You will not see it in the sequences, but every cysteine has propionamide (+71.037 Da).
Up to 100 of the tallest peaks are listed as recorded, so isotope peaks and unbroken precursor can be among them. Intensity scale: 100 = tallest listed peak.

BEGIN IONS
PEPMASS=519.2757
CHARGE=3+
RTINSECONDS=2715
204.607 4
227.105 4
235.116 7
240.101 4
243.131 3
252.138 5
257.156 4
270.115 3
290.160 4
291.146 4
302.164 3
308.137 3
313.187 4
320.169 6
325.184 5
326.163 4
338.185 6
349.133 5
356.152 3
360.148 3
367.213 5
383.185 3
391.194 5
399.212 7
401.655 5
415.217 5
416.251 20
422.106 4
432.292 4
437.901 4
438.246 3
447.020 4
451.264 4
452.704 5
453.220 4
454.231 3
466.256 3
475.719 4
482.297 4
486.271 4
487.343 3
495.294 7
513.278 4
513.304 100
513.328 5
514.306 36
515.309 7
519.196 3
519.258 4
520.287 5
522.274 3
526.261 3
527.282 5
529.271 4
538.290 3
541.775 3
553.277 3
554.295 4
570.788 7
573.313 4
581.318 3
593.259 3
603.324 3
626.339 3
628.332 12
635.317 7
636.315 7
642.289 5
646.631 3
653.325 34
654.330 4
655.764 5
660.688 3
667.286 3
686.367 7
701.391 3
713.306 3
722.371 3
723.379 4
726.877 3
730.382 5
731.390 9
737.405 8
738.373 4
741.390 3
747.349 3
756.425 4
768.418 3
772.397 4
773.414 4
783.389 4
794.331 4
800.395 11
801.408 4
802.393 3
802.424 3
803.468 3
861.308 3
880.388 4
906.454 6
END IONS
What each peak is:
m/z 416.251: y4
m/z 513.304: y5 +P
m/z 257.156: y5^2
m/z 628.332: y6 +D
m/z 756.425: y7 +K
m/z 553.277: y10^2 +SDF
m/z 338.185: b3 +HSL
m/z 451.264: b4 +I
m/z 653.325: b6 +SD
m/z 800.395: b7 +F
m/z 570.788: b10^2 +KDP
m/z 495.294: y5-18
m/z 320.169: b3-18
m/z 635.317: b6-18
m/z 772.397: a7
m/z 513.278: precursor-18^3
m/z 514.306: y5 M+1
m/z 515.309: y5 M+2
m/z 654.330: b6 M+1
Suggested sequence: HSLISDFKDPPTAK - almost certain, 99%
Molecular formula: C70H110N18O22
Precursor mass error: +0.7 ppm
Explained intensity: 46%
Bond coverage: 7 of 13
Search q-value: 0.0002
From protein: Syntaxin-binding protein 1 (STXBP1, P61764)
Position in protein: 85-98
Organism: Homo sapiens
Neutral mass: 1554.805 Da
Termini: one end was not made by the enzyme
Order not shown by the fragments: H1-L3, S5-D6, P11-K14

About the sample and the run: The sample was taken from Homo sapiens. Experimental condition: material: cerebral cortex; clinical group: Alzheimer disease; extract: sarkosyl-insoluble fraction. Proteolysis: trypsin. MS/MS acquired on timsTOF Pro.